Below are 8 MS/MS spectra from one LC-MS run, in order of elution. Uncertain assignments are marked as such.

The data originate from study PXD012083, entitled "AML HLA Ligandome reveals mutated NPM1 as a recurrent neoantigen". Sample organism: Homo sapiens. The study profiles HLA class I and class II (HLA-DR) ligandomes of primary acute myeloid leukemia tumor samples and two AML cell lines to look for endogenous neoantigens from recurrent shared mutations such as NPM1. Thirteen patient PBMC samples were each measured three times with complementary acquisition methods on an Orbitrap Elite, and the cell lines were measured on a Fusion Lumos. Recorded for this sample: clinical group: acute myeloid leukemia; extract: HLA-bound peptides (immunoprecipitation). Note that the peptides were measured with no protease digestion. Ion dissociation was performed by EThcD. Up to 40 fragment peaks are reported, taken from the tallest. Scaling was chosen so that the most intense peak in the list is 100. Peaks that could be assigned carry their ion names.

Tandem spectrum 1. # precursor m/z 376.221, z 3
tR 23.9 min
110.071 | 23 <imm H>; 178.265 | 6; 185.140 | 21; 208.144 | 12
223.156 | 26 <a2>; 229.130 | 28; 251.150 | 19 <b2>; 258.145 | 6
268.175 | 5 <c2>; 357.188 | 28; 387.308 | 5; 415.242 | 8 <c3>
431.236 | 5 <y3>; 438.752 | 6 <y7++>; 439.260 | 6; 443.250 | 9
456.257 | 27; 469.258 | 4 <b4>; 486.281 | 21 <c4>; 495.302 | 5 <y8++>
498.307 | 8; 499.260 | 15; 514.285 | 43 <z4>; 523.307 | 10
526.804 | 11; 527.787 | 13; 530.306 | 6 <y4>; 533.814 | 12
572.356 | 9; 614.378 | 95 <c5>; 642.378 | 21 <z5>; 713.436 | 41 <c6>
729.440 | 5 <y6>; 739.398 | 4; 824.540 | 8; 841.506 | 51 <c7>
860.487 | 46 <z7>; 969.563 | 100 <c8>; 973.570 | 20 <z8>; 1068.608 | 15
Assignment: HIFAKVQQR
Assignment confidence: firm, 99%
Other possibilities: -
Modified residues: none | Theoretical neutral mass: 1125.6407 Da | Species: Homo sapiens | Neutral mass: 1125.641 Da

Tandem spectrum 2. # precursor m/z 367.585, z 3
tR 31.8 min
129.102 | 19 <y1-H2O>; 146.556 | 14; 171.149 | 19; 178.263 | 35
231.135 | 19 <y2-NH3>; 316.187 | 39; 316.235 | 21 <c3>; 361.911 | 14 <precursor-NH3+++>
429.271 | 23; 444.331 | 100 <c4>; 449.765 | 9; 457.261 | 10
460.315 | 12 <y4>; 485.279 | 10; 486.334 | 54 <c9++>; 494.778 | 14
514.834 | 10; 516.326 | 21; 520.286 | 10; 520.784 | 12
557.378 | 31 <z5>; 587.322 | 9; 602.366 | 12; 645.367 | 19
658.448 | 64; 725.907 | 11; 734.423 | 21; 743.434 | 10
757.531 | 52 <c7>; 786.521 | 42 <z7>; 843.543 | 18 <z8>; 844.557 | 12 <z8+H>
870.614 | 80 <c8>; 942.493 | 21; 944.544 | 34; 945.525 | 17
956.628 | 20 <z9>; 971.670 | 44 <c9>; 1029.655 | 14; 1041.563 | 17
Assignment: KLGKTIVITK
Assignment confidence: firm, 99%
Other possibilities: -
Modified residues: none | Theoretical neutral mass: 1099.7329 Da | Species: Homo sapiens | Neutral mass: 1099.733 Da

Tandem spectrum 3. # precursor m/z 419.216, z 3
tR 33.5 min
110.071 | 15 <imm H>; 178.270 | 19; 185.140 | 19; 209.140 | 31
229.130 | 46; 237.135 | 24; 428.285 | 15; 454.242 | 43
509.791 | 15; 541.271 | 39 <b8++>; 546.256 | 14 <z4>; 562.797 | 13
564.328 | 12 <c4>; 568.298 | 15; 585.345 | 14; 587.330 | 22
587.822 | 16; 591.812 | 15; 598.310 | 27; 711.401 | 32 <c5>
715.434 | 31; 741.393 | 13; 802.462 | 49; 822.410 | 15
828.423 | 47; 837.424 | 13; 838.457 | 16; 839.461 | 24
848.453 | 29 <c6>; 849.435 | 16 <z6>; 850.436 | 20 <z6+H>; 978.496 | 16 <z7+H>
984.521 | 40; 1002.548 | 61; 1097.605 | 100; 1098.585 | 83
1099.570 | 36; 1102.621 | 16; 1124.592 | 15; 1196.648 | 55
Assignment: YVQRFHYSR
Assignment confidence: good, 90%
Other possibilities: -
Modified residues: none | Theoretical neutral mass: 1254.6258 Da | Species: Homo sapiens | Neutral mass: 1254.626 Da

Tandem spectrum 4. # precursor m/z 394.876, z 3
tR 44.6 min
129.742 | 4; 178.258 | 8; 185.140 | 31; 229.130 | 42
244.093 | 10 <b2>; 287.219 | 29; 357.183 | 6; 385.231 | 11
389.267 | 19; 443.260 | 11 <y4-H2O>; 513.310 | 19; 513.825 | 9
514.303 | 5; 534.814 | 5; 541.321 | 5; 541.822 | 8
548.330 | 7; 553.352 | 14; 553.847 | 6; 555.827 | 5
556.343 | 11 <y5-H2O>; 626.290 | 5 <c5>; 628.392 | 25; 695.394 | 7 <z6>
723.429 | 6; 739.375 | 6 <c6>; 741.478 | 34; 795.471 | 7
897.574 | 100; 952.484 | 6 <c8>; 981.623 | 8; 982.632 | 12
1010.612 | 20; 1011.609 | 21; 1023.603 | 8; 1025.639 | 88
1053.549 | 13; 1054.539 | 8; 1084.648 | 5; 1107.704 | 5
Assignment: DQLDHLNVTK
Assignment confidence: good, 90%
Other possibilities: -
Modified residues: none | Theoretical neutral mass: 1181.6041 Da | Species: Homo sapiens | Neutral mass: 1181.606 Da

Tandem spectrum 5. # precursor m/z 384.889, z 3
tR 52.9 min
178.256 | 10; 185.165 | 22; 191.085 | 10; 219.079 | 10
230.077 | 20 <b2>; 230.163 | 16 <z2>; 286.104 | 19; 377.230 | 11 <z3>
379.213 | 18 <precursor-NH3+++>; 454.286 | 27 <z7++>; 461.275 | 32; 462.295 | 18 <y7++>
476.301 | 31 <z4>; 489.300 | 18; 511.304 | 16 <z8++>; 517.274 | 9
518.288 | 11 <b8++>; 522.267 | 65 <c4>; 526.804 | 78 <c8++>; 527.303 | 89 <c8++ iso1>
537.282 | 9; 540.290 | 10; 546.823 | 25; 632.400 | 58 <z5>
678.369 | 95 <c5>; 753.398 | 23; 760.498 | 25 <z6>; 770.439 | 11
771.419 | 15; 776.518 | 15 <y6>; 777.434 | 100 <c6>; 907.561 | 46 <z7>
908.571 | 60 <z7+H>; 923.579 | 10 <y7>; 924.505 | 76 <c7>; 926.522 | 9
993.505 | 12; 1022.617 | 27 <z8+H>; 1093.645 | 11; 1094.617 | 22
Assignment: DNFKRVFKV
Assignment confidence: firm, 99%
Other possibilities: -
Modified residues: none | Theoretical neutral mass: 1151.6451 Da | Species: Homo sapiens | Neutral mass: 1151.645 Da

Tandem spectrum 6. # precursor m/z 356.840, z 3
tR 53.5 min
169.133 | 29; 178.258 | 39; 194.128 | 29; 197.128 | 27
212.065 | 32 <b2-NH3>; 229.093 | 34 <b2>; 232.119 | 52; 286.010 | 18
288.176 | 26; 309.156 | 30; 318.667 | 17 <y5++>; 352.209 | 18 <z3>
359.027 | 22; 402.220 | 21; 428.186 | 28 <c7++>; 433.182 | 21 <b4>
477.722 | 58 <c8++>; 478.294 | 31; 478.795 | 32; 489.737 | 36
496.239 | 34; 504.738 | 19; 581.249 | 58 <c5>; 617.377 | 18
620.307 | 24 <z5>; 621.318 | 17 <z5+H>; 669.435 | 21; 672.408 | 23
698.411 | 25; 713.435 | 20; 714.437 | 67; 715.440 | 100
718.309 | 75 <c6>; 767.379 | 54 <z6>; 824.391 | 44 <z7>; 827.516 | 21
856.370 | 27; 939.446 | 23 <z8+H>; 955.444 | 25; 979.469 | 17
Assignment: NNGFMHHVL
Assignment confidence: firm, 99%
Other possibilities: -
Modified residues: none | Theoretical neutral mass: 1067.4971 Da | Species: Homo sapiens | Neutral mass: 1067.498 Da

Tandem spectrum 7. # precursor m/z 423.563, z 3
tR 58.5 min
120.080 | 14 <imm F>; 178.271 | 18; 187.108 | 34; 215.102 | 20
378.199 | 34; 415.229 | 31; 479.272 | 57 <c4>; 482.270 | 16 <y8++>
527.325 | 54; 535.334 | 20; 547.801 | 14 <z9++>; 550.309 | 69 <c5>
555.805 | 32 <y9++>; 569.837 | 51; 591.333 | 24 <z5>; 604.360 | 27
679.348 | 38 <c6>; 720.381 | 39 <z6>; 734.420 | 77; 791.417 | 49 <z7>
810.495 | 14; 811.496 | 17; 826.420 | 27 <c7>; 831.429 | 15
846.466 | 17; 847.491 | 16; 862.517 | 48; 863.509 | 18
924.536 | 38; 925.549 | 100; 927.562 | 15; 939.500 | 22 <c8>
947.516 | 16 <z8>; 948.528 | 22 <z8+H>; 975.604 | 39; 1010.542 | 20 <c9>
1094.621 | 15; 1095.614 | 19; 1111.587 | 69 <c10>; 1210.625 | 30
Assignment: SAFRAEFIATR
Assignment confidence: firm, 99%
Other possibilities: -
Modified residues: none | Theoretical neutral mass: 1267.6673 Da | Species: Homo sapiens | Neutral mass: 1267.667 Da

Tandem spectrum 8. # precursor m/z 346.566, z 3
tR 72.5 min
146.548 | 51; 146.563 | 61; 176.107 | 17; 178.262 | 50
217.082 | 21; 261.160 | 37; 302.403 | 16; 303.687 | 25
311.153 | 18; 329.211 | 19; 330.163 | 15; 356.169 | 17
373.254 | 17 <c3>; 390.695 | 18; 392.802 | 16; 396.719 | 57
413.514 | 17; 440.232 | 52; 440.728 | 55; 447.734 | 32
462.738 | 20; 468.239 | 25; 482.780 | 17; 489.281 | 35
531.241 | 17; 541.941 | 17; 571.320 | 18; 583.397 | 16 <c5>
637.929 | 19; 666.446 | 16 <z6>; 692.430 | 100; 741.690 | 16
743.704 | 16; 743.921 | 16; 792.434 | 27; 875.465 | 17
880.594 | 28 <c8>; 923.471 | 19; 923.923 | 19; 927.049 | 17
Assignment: KLNIPAILR
Assignment confidence: tentative, 60%
Other possibilities: -
Neutral mass: 1036.676 Da